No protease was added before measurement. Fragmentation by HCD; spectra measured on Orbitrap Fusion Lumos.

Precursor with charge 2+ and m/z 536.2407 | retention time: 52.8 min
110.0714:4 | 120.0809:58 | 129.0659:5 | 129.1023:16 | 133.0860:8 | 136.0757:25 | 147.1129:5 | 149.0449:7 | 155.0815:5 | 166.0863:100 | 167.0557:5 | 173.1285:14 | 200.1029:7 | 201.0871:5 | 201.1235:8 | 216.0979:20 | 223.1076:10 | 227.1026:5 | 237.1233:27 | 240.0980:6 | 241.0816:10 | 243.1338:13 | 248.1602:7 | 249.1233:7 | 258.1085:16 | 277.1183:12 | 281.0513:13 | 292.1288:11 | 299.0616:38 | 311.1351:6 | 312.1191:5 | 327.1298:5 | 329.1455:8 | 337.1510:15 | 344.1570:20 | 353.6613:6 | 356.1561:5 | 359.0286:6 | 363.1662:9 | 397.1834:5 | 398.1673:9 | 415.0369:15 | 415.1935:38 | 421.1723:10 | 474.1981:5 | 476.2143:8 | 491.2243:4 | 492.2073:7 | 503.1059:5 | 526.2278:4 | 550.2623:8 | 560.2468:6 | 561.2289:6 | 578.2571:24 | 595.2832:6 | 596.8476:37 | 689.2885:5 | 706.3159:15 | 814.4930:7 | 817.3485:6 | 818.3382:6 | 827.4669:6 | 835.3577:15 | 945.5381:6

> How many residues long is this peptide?
It has 9 residues.

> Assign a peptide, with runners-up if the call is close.
SQQAYQEAF (95%); else QSQAYQEAF (5%)

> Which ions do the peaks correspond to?
120.0809 F immonium; 136.0757 Y immonium; 166.0863 y1; 200.1029 int. QA; 201.0871 int. EA; 216.0979 b2; 237.1233 y2; 240.0980 int. QE-H2O; 258.1085 int. QE; 292.1288 int. YQ; 311.1351 int. QEA-H2O; 327.1298 b3-NH3; 329.1455 int. QEA; 344.1570 b3; 363.1662 int. QAY; 397.1834 b4-H2O; 398.1673 b4-NH3; 415.1935 b4; 421.1723 int. YQE; 476.2143 y4-H2O; 491.2243 int. QQAY; 492.2073 int. AYQE; 550.2623 a5; 560.2468 b5-H2O; 561.2289 b5-NH3; 578.2571 b5; 689.2885 b6-NH3; 706.3159 b6; 817.3485 b7-H2O; 818.3382 b7-NH3; 835.3577 b7

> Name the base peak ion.
m/z 166.0863 is identified as y1, representing the last residue (F), charge 1+.